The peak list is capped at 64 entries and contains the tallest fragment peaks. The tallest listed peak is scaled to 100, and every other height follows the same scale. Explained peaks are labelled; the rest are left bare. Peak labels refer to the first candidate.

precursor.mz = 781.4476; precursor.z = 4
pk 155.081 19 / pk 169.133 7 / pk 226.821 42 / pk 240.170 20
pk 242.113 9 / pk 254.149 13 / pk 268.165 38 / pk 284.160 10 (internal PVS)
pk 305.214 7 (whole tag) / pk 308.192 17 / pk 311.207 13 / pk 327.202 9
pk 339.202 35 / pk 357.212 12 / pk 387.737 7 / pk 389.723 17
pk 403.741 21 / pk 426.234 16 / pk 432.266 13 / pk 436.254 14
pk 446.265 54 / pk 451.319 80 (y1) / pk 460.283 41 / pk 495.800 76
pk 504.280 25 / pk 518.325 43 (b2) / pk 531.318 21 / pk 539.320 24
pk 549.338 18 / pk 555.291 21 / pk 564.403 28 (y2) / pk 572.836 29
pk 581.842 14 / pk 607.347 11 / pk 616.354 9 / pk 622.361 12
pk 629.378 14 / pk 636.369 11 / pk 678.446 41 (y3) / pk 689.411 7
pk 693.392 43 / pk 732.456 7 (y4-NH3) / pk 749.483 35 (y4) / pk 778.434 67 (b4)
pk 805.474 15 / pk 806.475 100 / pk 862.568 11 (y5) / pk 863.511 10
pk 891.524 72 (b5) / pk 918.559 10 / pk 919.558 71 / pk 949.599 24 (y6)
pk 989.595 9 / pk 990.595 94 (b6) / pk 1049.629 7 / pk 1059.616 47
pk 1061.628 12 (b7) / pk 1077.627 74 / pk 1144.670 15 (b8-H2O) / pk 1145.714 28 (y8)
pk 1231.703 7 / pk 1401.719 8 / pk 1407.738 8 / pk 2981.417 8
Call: (+304.21)-NVPYIVATITSNSAGGQPVSLANLK(+304.21)
Estimated confidence: 99%
PTMs: a TMTpro tag on the N-terminus and a TMTpro tag on K25 | Molecular formula: C127[13C]14H234N32[15N]4O42 | Theoretical neutral mass: 3121.7632 Da | Share of listed intensity explained: 34% | Bonds covered: 12 of 24 | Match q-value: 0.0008 | Observed mass: 3121.761 Da | Peptide ends: one end was not made by the enzyme | Order not fixed by the main ion series: N1-V2, P3-Y4, T8-Q17, P18-V19

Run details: For digestion, trypsin was used. Acquired on Orbitrap Fusion Lumos.